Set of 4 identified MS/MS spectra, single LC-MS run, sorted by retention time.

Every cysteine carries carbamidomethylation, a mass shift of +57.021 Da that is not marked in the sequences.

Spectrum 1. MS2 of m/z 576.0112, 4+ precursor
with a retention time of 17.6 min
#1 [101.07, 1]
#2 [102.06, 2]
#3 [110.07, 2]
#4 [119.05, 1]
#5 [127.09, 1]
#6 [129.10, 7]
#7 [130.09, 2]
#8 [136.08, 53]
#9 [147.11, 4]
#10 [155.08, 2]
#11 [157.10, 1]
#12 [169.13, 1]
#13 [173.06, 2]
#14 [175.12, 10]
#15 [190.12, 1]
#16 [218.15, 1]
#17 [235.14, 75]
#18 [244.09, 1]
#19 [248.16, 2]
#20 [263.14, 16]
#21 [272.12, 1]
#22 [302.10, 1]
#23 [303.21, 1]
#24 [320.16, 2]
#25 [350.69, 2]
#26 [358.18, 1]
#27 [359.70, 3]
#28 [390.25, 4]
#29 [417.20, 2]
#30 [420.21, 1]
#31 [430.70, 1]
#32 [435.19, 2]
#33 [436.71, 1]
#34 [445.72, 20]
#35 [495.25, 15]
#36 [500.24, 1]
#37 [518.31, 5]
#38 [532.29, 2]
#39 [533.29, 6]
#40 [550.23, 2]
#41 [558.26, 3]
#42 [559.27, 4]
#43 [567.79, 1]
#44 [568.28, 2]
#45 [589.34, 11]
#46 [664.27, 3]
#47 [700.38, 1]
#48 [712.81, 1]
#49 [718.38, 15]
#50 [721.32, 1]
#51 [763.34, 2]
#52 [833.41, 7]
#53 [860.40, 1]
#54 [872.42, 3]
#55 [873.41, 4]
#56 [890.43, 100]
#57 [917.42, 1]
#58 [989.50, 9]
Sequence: [Carbamyl]-VMVGMGQKDCYVGDEAQSKR
Match confidence: 0.90
Mods: carbamylation on the N-terminus
Precursor error: -8.3 ppm
Annotated peaks:
  890.43 y8
  235.14 int. YV-CO
  136.08 Imm-Y
  445.72 y8²⁺
  263.14 int. YV
  495.25 y9²⁺
  718.38 y6
  589.34 y5
  175.12 y1
  989.50 y9
  129.10 int. VG-CO
  833.41 y7
  518.31 y4
  390.25 y3
  873.41 y8-NH3
  872.42 y8-H2O
  359.70 y6²⁺
  435.19 int. YVGD
  173.06 int. GD
  320.16 int. YVG
  350.69 y6-H2O²⁺
  102.06 Imm-E
  302.10 int. GDE
  272.12 int. VGD
  303.21 y2
  436.71 y8-H2O²⁺
  700.38 y6-H2O
  101.07 Imm-Q
  157.10 int. VG

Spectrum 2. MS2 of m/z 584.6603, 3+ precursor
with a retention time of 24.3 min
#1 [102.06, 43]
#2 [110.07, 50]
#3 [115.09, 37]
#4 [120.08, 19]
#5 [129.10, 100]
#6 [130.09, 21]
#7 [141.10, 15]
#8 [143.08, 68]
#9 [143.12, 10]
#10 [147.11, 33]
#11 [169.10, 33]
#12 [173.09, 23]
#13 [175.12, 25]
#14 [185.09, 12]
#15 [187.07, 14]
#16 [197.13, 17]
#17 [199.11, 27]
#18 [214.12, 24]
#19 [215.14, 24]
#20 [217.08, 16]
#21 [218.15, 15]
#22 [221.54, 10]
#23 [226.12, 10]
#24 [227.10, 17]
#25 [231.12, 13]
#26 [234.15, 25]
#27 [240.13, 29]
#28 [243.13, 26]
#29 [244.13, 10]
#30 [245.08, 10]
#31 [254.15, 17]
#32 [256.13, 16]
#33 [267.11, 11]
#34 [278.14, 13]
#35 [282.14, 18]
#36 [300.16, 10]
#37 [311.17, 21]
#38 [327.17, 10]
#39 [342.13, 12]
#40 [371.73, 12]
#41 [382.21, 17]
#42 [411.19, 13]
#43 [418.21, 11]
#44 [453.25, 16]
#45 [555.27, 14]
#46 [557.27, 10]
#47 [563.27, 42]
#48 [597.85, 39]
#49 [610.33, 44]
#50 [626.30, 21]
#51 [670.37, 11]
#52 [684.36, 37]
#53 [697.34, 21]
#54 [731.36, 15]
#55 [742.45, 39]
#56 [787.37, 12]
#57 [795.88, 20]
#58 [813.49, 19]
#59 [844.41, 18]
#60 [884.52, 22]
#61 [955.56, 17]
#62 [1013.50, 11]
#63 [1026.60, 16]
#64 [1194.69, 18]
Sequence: AAATTAAPAAAAAPAKVEAK
Match confidence: 0.99
Mods: none
Precursor error: +0.8 ppm
Annotated peaks:
  129.10 y1-H2O
  143.08 b2
  102.06 Imm-E
  742.45 y7
  597.85 y13²⁺
  115.09 a2
  147.11 y1
  240.13 int. AAP
  214.12 b3
  884.52 y9
  311.17 int. AAPA
  130.09 y1-NH3
  813.49 y8
  1194.69 y13
  282.14 int. VEA-H2O
  955.56 y10
  382.21 int. PAAAA
  1026.60 y11
  453.25 int. PAAAAA
  218.15 y2
  371.73 y7²⁺
  244.13 int. AAT
  300.16 int. VEA
  226.12 int. AAT-H2O

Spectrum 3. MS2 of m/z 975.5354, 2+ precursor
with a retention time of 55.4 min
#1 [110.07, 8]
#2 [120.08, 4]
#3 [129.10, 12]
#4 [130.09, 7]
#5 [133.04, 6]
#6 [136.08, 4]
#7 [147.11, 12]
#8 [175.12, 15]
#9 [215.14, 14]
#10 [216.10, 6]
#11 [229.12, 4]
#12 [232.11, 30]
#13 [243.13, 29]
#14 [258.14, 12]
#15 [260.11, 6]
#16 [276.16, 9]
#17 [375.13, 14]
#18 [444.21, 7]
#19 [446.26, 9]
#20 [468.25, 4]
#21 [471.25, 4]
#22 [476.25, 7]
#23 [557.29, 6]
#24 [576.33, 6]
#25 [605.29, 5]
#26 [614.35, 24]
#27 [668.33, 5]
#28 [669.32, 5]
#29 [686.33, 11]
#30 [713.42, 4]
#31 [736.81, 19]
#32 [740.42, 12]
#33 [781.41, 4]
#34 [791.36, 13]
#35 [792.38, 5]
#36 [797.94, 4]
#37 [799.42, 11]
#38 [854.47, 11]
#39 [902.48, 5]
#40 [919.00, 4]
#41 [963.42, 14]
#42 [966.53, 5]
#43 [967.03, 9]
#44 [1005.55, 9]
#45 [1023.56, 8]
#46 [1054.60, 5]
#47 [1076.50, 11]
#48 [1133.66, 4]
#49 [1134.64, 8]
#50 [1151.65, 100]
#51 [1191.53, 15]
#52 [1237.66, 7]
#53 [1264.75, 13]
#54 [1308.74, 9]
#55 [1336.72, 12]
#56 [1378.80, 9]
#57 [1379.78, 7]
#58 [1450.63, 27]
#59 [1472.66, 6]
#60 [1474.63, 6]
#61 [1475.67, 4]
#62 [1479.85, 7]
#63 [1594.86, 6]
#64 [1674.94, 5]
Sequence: LELDTNLPANRVPAGLEK
Match confidence: 0.99
Mods: none
Precursor error: -1.0 ppm
Annotated peaks:
  1151.65 y11
  243.13 b2
  614.35 y6
  215.14 a2
  1264.75 y12
  129.10 y1-H2O
  258.14 y2-H2O
  147.11 y1
  1336.72 b12
  740.42 y14²⁺
  799.42 b7
  854.47 y16²⁺
  686.33 b6
  967.03 p-NH3²⁺
  446.26 y4
  276.16 y2
  1308.74 a12
  1378.80 y13
  1134.64 y11-NH3
  130.09 y1-NH3
  1237.66 b11
  444.21 int. LDTN
  1479.85 y14
  1594.86 y15
  576.33 y11²⁺
  216.10 int. TN
  669.32 b6-NH3
  668.33 b6-H2O
  902.48 b17²⁺
  1054.60 y10
  966.53 p-H2O²⁺
  1674.94 b16
  468.25 int. PAGLE
  471.25 b4
  229.12 int. LD
  713.42 y7
  1133.66 y11-H2O
  919.00 y17²⁺
  781.41 b15²⁺
  797.94 y15²⁺

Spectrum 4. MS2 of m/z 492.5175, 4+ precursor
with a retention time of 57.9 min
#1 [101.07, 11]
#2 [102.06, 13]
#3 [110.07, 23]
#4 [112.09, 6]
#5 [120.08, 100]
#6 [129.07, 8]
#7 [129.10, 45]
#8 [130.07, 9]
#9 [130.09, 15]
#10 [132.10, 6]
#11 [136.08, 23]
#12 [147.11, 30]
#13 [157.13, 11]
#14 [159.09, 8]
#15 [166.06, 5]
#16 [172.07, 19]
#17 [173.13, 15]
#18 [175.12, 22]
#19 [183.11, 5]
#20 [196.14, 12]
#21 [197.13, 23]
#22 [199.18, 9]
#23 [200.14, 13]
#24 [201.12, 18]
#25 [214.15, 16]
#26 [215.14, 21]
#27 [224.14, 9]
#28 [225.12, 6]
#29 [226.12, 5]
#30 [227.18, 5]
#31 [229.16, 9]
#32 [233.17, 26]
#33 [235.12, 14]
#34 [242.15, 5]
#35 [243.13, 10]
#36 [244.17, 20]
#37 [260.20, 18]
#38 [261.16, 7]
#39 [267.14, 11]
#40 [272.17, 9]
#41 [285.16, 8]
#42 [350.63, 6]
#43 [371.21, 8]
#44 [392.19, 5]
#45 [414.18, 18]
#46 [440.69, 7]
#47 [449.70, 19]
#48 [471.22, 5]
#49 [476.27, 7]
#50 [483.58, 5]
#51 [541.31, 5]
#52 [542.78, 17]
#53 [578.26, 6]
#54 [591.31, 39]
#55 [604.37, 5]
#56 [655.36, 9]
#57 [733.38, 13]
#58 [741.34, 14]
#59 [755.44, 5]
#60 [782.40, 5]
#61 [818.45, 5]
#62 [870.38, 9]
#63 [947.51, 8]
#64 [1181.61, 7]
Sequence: QLFIGNLPHEVDKSELK
Match confidence: 0.90
Mods: none
Precursor error: -5.8 ppm
Annotated peaks:
  120.08 Imm-F
  129.10 y1-H2O
  591.31 y10²⁺
  147.11 y1
  233.17 int. LF-CO
  110.07 Imm-H
  215.14 int. EL-CO
  172.07 int. GN
  260.20 y2
  542.78 y9²⁺
  214.15 a2
  130.09 y1-NH3
  235.12 int. PH
  733.38 y13²⁺
  102.06 Imm-E
  101.07 a1
  243.13 int. EL
  224.14 b2-H2O
  655.36 b6-H2O
  947.51 y8
  285.16 int. IGN
  371.21 b3-H2O
  261.16 int. LF
  1181.61 y10
  476.27 y4
  578.26 int. PHEVD
  225.12 b2-NH3
  818.45 y7
  541.31 b5-H2O
  242.15 b2
  604.37 y5

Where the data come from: The sample analysed here came from Homo sapiens. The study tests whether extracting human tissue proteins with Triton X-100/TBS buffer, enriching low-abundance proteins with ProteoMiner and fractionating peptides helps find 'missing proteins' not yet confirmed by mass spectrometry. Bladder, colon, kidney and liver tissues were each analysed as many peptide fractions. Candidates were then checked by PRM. Sample details: material: liver tissue; method: LC-MS/MS, Q Exactive HF. Spectra were acquired by HCD fragmentation.